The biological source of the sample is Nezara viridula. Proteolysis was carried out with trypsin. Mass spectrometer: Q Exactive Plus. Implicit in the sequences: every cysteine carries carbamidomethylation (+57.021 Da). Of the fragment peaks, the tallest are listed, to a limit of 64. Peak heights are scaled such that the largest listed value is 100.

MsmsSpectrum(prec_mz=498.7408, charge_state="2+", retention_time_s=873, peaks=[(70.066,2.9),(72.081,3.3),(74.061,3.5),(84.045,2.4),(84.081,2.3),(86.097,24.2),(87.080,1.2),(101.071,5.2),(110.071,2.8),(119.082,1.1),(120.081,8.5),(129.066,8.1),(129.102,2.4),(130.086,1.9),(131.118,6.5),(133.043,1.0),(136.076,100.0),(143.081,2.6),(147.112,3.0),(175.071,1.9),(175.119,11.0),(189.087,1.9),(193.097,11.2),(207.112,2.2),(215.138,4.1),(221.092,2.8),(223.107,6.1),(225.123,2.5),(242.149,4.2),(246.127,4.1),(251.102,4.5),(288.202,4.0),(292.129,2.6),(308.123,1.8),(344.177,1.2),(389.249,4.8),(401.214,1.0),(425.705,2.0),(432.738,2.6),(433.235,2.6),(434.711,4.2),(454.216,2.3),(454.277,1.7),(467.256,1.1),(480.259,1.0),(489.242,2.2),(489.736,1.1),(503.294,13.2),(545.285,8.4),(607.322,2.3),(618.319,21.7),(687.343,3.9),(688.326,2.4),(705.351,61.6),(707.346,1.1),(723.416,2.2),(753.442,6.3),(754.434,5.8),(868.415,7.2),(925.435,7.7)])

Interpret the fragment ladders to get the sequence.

The precursor is at m/z 498.7408, its charge is 2+, and its neutral mass is 995.467 Da.

Reading the y ions from the C-terminus, with water plus a proton (19.018) as the start:
y1 175.119: +156.101 = R
y2 288.202: +113.083 = L/I
y3 389.249: +101.047 = T
y4 503.294: +114.045 = N
y5 618.319: +115.025 = D
y6 705.351: +87.032 = S
y7 868.415: +163.064 = Y
y8 925.435: +57.020 = G
From the last y ion to the intact peptide (MH+): 71.04 = A

b ladder from the N-terminus, baseline proton = 1.007:
b ion 129.066: +128.059 = a gap that could be Q, or A + G
b ion 292.129: +163.063 = Y

The peptide comes out as AGYSDNTIR, calculated mass 995.467 Da. Note that the steps do not separate L from I.

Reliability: very strong
Peaks accounted for: 175.119: y1 | 288.202: y2 | 389.249: y3 | 503.294: y4 | 618.319: y5 | 705.351: y6 | 868.415: y7 | 434.711: y7(2+) | 925.435: y8 | 129.066: b2 | 292.129: b3 | 687.343: y6-H2O | 688.326: y6-NH3 | 344.177: y6-H2O(2+) | 425.705: y7-H2O(2+) | 454.216: y8-H2O(2+) | 101.071: a2 | 489.736: parent-H2O(2+) | 193.097: internal GY-CO | 215.138: internal TI | 221.092: internal GY | 223.107: internal YS-CO | 251.102: internal YS | 308.123: internal GYS | 74.061: imm(T) | 86.097: imm(L/I) | 136.076: imm(Y)